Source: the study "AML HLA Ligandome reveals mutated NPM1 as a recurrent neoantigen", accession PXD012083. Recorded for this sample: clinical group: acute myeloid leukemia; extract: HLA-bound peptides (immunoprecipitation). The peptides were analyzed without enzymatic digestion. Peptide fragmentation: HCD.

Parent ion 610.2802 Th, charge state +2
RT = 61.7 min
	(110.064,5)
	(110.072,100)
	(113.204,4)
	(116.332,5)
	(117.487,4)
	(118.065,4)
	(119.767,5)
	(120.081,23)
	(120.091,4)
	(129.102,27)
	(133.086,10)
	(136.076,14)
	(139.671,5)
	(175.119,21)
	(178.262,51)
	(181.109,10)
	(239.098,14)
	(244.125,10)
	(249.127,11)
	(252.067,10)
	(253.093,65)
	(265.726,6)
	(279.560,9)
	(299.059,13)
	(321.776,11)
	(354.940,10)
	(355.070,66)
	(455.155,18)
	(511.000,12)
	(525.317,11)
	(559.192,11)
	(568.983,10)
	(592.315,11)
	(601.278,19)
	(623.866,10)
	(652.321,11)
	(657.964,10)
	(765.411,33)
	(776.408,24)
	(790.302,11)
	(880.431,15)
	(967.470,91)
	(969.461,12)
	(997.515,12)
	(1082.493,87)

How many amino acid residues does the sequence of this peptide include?
Residue count: 10.

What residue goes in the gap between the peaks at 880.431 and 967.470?
The peaks are 87.039 apart, matching serine (S) with residue mass 87.032.

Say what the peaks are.
Imm-H = 110.072, Imm-F = 120.081, y1 = 175.119, b2 = 253.093, b4 = 455.155, precursor-H2O²⁺ = 601.278, y5 = 652.321, y6 = 765.411, y7 = 880.431, y8 = 967.470, y9 = 1082.493

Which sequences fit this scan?
HDSDLAQFMR
ID confidence: secure, 99%

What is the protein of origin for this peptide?
Tripeptidyl-peptidase 1 (TPP1, O14773), residues 236 to 245.